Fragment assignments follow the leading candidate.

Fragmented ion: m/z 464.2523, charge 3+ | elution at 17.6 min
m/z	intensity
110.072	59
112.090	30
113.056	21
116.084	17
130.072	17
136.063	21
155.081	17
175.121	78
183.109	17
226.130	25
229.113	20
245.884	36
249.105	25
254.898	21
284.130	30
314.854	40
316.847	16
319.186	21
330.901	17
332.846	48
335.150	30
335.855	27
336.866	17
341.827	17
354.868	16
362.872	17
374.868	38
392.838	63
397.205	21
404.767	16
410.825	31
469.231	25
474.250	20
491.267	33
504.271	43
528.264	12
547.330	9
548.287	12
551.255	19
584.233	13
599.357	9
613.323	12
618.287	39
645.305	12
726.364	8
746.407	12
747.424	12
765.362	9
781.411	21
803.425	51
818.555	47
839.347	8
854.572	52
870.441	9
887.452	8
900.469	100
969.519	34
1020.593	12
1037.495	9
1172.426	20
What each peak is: 110.072: Imm-H; 175.121: y1; 397.205: PGEI internal; 474.250: b4-NH3; 491.267: b4; 504.271: y4; 599.357: y5-H2O; 746.407: y6; 803.425: y7; 870.441: b8-NH3; 887.452: b8; 900.469: y8
Peptide matches: {"KPQHPGEILSER": 0.90}
Formula: C60H99N19O19; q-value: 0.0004; Species: Corynebacterium glutamicum; Measured neutral mass: 1389.735 Da; Residues whose order the peaks leave open: K1-H4, E7-I8, L9-E11

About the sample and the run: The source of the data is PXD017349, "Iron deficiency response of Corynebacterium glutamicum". In terms of species, the sample is from Corynebacterium glutamicum ATCC 13032. Sample conditions: strain: ATCC 13032; genotype: wild type; material: cells; medium: glucose minimal medium; time: late exponential phase; treatment: regular iron; dose: 36 µM iron. The proteins had been digested by trypsin. Instrument of acquisition: TripleTOF 6600.